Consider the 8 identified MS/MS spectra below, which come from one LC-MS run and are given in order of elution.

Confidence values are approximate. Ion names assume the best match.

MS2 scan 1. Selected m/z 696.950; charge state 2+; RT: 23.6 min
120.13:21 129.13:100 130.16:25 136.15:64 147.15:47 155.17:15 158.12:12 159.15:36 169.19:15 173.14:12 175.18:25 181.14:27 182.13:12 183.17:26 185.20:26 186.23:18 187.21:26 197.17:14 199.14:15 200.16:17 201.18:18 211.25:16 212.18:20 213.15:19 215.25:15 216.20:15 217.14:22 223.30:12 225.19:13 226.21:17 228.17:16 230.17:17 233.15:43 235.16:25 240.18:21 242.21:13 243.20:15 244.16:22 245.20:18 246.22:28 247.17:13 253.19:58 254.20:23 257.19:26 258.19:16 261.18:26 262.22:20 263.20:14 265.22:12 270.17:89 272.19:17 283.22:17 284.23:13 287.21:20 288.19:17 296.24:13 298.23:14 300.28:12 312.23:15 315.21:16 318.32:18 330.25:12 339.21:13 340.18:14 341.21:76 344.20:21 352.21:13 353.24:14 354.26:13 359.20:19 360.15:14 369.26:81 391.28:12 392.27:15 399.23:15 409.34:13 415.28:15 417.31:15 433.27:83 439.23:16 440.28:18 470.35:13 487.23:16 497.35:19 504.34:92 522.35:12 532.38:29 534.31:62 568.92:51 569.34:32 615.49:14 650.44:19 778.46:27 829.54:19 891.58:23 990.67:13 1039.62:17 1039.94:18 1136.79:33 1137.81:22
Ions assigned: {"y1 +K": 147.15, "y2 +V": 246.22, "y3 +I": 359.20, "y4 +Q": 487.23, "y5 +Q": 615.49, "y7 +TL": 829.54, "y7²⁺": 415.28, "y9 +PL": 1039.62, "y10 +P": 1136.79, "y10²⁺": 568.92, "b2 +KK": 257.19, "b3 +P": 354.26, "b7": 778.46, "y1-H2O": 129.13, "y2-H2O": 228.17, "y3-H2O": 341.21, "y4-NH3": 470.35, "b2-NH3": 240.18, "b4-H2O": 433.27, "y10 isotope": 1137.81}
Best match: KKPPLTLQQIVK (fairly high, 90%)

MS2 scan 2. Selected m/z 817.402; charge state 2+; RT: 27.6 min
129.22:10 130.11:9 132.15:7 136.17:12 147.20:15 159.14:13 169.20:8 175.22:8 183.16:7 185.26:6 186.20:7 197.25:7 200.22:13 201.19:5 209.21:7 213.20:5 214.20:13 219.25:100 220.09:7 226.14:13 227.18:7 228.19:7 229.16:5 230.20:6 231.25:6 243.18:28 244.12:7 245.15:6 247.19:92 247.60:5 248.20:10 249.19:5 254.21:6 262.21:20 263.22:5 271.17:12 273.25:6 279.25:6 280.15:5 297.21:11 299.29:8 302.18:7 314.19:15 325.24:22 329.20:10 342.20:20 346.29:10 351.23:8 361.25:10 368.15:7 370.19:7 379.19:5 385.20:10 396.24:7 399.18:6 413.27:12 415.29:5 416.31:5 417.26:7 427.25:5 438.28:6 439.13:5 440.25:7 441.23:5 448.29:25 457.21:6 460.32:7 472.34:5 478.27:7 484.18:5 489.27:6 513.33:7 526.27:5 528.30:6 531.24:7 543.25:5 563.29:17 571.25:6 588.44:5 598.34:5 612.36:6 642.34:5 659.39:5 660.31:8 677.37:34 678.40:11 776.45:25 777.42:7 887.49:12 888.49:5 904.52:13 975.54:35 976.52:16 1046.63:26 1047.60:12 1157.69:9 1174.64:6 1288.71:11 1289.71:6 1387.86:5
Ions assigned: {"y1 +K": 147.20, "y2 +D": 262.21, "y3 +W": 448.29, "y4 +D": 563.29, "y5 +N": 677.37, "y6 +V": 776.45, "y7 +Q": 904.52, "y8 +A": 975.54, "y9 +A": 1046.63, "y10 +Q": 1174.64, "y11 +N": 1288.71, "y12 +V": 1387.86, "b2 +VF": 247.19, "b3 +V": 346.29, "b4 +N": 460.32, "b5 +Q": 588.44, "y1-H2O": 129.22, "y5-NH3": 660.31, "y7-NH3": 887.49, "y10-NH3": 1157.69, "b6-NH3": 642.34, "a2": 219.25, "imm. W": 159.14, "y5 isotope": 678.40, "y6 isotope": 777.42, "y7-NH3 isotope": 888.49, "y8 isotope": 976.52, "y9 isotope": 1047.60, "y11 isotope": 1289.71}
Best match: VFVNQAAQVNDWDK (high, 99%)

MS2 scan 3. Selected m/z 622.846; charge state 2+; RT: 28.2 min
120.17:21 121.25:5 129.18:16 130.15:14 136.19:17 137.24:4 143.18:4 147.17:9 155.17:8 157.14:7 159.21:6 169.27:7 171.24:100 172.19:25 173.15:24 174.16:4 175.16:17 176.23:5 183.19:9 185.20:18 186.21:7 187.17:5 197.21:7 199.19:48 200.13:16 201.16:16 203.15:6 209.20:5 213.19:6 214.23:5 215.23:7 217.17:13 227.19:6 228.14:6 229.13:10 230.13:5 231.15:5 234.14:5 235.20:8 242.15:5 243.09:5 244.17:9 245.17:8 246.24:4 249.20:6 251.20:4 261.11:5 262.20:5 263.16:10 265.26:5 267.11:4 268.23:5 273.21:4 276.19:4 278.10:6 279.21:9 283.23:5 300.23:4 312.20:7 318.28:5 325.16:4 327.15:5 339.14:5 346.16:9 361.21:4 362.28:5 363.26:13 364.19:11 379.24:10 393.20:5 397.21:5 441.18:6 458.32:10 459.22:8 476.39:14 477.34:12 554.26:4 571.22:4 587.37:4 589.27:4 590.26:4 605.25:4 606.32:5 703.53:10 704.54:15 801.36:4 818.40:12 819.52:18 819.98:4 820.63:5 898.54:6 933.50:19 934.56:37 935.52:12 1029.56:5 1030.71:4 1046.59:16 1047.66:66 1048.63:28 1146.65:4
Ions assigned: {"y1 +R": 175.16, "y2 +S": 262.20, "y3 +T": 363.26, "y4 +I": 476.39, "y6 +NL": 703.53, "y7 +D": 818.40, "y8 +D": 933.50, "y9 +I": 1046.59, "b2 +VV": 199.19, "b3 +I": 312.20, "y1-H2O": 157.14, "y2-H2O": 244.17, "y3-NH3": 346.16, "y9-NH3": 1029.56, "a2": 171.24, "y4-H2O or y8-H2O²⁺": 458.32, "y9-NH3 isotope": 1030.71}
Best match: VVIDDNLITSR (high, 99%)

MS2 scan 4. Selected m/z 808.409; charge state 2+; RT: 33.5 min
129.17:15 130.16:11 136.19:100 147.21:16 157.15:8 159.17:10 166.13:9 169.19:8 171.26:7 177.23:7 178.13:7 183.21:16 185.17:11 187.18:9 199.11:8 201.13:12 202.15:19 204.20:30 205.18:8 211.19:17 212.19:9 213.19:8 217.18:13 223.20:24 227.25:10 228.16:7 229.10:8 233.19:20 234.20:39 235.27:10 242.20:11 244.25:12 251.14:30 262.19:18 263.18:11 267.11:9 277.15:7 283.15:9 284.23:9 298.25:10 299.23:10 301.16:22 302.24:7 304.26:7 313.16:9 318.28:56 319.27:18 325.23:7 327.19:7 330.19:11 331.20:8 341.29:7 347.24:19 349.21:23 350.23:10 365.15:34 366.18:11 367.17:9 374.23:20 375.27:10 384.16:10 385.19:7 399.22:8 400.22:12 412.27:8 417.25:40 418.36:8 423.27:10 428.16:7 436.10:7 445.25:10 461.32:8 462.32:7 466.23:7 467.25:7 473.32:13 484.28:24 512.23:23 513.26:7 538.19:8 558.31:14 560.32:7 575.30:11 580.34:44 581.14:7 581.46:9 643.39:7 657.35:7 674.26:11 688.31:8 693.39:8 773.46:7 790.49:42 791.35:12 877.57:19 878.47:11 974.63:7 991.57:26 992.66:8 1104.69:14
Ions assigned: {"y1 +K": 147.21, "y2 +G": 204.20, "y3 +N": 318.28, "y4 +V": 417.25, "y5 +Y": 580.34, "y6 +I": 693.39, "y7 +P": 790.49, "y8 +S": 877.57, "y9 +N": 991.57, "y10 +I": 1104.69, "b2 +YS": 251.14, "b3 +N": 365.15, "b4 +F": 512.23, "y1-H2O": 129.17, "y2-NH3": 187.18, "y3-NH3": 301.16, "y4-H2O": 399.22, "y4-NH3": 400.22, "y7-NH3": 773.46, "y9-NH3": 974.63, "b2-H2O": 233.19, "b3-H2O": 347.24, "a2": 223.20, "a4": 484.28, "b3 isotope": 366.18, "y4 isotope": 418.36, "b4 isotope": 513.26, "y5 isotope": 581.14, "y7 isotope": 791.35, "y8 isotope": 878.47, "y9 isotope": 992.66}
Best match: YSNFINSPIYVNGK (high, 99%)

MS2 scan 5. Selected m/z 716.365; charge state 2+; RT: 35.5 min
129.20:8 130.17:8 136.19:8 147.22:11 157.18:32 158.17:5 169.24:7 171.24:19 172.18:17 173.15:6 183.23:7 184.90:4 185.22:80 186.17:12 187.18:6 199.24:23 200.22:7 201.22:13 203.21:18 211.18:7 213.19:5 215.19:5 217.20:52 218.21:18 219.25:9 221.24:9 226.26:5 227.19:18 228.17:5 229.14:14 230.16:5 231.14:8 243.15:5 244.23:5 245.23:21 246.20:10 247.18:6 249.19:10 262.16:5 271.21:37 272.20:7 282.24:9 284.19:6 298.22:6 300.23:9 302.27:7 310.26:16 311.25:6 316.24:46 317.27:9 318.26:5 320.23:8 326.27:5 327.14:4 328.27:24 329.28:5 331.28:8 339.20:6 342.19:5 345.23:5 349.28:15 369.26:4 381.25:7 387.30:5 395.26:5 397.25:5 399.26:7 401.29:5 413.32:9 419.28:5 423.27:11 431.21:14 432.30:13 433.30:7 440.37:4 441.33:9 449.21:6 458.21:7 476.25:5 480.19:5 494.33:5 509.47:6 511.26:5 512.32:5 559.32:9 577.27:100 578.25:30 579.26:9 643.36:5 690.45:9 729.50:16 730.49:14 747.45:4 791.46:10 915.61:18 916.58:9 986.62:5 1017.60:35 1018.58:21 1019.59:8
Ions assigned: {"y1 +K": 147.22, "y2 +D": 262.16, "y3 +S": 349.28, "y5 +PM": 577.27, "y6 +I": 690.45, "y7 +T": 791.46, "y9 +PE": 1017.60, "b2 +AL": 185.22, "b3 +M": 316.24, "b5 +VP": 512.32, "y1-H2O": 129.20, "y1-NH3": 130.17, "y2-H2O": 244.23, "y2-NH3": 245.23, "y3-H2O": 331.28, "b3-H2O": 298.22, "b4-H2O": 397.25, "b5-H2O": 494.33, "a2": 157.18, "y5 isotope": 578.25, "y9 isotope": 1018.58}
Best match: ALMVPETIPMSDK (high, 99%)

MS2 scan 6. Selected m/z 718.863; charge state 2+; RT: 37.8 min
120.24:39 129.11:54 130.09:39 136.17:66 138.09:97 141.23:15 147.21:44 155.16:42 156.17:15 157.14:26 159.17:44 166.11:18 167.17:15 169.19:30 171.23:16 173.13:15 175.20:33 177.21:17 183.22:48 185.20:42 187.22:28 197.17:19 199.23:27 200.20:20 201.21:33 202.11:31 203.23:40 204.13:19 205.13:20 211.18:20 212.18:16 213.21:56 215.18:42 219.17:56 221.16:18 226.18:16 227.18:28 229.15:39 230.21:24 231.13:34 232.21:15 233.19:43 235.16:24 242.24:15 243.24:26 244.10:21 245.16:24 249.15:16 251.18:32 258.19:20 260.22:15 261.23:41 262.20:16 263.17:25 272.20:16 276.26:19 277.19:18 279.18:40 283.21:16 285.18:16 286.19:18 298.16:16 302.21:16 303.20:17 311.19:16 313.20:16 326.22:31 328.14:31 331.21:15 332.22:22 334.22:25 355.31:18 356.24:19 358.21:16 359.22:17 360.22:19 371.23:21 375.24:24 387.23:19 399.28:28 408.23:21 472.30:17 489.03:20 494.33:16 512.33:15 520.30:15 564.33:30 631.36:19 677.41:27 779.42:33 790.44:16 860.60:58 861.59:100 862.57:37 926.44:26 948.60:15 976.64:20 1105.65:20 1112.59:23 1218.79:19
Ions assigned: {"y1 +R": 175.20, "y5": 564.33, "y6 +L": 677.41, "y7 +L": 790.44, "y8 +A": 861.59, "y9 +S": 948.60, "b2 +VM": 231.13, "y1-H2O": 157.14, "y2-NH3": 272.20, "b2-H2O": 213.21, "a2": 203.23, "a3": 332.22, "b3 or y3": 360.22, "imm. F": 120.24, "y8 isotope": 862.57}
Best match: VMEESALLGFANR (fairly high, 90%)

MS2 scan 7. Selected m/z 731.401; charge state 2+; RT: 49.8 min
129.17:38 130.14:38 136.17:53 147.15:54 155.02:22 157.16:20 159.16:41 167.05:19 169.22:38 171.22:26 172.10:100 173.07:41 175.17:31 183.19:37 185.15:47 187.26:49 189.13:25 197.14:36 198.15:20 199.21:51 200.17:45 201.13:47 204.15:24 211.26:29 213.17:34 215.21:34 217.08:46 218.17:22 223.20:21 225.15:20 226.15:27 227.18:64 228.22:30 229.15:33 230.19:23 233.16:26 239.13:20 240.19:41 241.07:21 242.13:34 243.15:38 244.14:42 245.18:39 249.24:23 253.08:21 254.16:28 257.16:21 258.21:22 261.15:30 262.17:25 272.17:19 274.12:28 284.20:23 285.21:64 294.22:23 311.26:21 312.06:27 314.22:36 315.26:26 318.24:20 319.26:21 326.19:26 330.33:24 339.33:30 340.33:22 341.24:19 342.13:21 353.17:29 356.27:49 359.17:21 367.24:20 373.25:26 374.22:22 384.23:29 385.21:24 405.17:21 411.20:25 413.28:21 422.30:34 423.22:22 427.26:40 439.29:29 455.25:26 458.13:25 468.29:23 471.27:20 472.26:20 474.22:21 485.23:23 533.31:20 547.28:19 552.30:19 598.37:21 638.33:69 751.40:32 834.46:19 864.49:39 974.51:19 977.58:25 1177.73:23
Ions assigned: {"y1 +K": 147.15, "y2 +A": 218.17, "y4 +GF": 422.30, "y6 +SE": 638.33, "y7 +L": 751.40, "y8 +L": 864.49, "y9 +I": 977.58, "y11 +AE": 1177.73, "b2 +GN": 172.10, "b3 +I": 285.21, "b4 +A": 356.27, "b5 +E": 485.23, "b6 +I": 598.37, "y1-H2O": 129.17, "y5-H2O": 533.31, "b2-NH3": 155.02, "b5-NH3": 468.29, "a3": 257.16}
Best match: GNIAEILLSEGFAK (high, 99%)

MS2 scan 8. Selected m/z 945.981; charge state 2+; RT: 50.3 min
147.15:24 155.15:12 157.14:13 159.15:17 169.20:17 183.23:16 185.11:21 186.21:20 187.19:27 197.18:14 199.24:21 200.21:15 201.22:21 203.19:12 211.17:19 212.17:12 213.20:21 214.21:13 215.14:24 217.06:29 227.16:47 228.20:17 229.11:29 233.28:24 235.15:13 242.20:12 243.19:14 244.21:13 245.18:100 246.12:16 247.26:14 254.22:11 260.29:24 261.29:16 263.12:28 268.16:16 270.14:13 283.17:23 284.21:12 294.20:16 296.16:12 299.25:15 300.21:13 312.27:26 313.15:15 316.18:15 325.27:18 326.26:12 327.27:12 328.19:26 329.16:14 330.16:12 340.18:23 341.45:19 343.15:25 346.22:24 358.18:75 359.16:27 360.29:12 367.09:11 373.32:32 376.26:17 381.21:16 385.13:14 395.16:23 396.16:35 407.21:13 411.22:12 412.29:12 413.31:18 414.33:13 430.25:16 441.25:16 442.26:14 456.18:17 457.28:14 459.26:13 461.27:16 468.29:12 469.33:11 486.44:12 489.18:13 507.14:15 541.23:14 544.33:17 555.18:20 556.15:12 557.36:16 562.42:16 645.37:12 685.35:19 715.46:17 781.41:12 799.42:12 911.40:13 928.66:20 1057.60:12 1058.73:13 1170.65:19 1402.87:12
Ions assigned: {"y1 +K": 147.15, "y2 +I": 260.29, "y3 +L": 373.32, "y4 +I": 486.44, "y6 +DN": 715.46, "y8 +NV": 928.66, "y9 +E": 1057.60, "y10 +L": 1170.65, "y12 +MT": 1402.87, "b2 +ED": 245.18, "b3 +I": 358.18, "b4 +M": 489.18, "y2-H2O": 242.20, "y2-NH3": 243.19, "b2-H2O": 227.16, "b3-H2O": 340.18, "a2": 217.06, "a4": 461.27}
Best match: EDIMMTLENVDNILIK (high, 99%)

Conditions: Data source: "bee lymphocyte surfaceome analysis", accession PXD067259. The origin of the sample is Apis mellifera. The sample: material: hemocytes; extract: cell-surface tryptic shaving peptides. enzyme=trypsin. Spectra were acquired by HCD fragmentation; the instrument was Orbitrap Exploris 240. Fragment masses are of low resolution, good to about 0.5 m/z.